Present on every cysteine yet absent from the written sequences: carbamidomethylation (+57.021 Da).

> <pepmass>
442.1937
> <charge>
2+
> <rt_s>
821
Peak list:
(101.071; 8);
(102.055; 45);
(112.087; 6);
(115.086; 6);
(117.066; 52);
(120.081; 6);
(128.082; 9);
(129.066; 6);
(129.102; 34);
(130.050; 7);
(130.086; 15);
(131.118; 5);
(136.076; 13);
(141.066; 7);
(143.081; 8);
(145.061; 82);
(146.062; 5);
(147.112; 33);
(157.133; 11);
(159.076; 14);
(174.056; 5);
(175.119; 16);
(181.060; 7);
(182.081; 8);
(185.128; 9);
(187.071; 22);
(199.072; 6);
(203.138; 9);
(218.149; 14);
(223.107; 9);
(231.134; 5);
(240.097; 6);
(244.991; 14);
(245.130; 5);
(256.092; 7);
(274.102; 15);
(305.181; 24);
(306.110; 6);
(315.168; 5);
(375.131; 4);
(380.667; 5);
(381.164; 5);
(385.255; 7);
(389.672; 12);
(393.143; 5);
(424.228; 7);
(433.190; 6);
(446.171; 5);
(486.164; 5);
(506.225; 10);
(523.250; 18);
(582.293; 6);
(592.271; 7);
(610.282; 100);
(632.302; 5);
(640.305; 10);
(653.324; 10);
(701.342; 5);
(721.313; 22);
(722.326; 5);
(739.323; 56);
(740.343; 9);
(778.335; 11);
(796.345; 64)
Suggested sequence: SGESW[Dioxidation]SAK (confidence 90%)
Molecular formula: C36H54N10O16 | Calculated mass: 882.3719 Da | Error: +1.0 ppm | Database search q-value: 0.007 | Residues the ladder does not order: none
Peak annotations: imm E 102.055, a2 117.066, y1-18 129.102, y1-17 130.086, int. SA-18 141.066, b2 145.061, y1 147.112, int. SA 159.076, int. GE 187.071, y2 218.149, b3-18 256.092, b3 274.102, y3 305.181, int. SW[Dioxidation] 306.110, y7-18^2+ 389.672, precursor-18^2+ 433.190, y4-17 506.225, y4 523.250, y5-18 592.271, y5 610.282, y6-18 721.313, y6 739.323, y7-18 778.335, y7 796.345

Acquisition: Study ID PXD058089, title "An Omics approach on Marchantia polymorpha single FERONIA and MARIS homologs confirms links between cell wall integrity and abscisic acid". Source species: Marchantia polymorpha. Sample details: run type: fraction series; material: thallus with rhizoids; pooled conditions: Tak-1, Tak-2, Mpfer-1, Mpmri-1; extract: strong cation exchange fractionation; fraction: SCX fraction 5. The peptides result from digestion with trypsin. How were the spectra acquired? On Q Exactive Plus, using HCD.